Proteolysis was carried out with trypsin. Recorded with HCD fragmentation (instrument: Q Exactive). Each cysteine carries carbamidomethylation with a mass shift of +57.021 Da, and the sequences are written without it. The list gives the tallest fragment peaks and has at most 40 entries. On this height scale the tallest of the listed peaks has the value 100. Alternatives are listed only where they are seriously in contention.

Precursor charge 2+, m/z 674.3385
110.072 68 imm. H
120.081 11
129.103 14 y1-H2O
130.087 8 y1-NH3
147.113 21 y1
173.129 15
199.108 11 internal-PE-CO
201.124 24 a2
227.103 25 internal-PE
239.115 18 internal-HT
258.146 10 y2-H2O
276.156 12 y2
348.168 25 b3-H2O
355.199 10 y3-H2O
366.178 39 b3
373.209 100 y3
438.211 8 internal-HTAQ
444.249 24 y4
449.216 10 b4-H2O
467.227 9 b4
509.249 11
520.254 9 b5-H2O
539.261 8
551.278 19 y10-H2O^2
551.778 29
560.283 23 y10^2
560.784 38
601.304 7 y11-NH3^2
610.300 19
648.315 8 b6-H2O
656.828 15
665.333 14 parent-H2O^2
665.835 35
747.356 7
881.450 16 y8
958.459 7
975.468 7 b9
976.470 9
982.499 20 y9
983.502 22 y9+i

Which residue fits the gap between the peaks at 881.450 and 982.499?
The separation is 101.049, consistent with threonine (T) at residue mass 101.048.

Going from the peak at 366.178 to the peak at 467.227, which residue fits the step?
The interval measures 101.049 and matches threonine (T), residue mass 101.048.

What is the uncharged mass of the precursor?
1346.662 Da, i.e. (m/z − 1.00728) × 2.

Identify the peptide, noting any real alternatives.
EVHTAQTHAPEK, 99%

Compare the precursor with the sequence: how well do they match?
The calculated m/z is 674.3362, so the error is +3.4 ppm.

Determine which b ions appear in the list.
b3, b4 and b9.

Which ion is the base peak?
At m/z 373.209: y3, corresponding to the last 3 residues (PEK), charge 1+.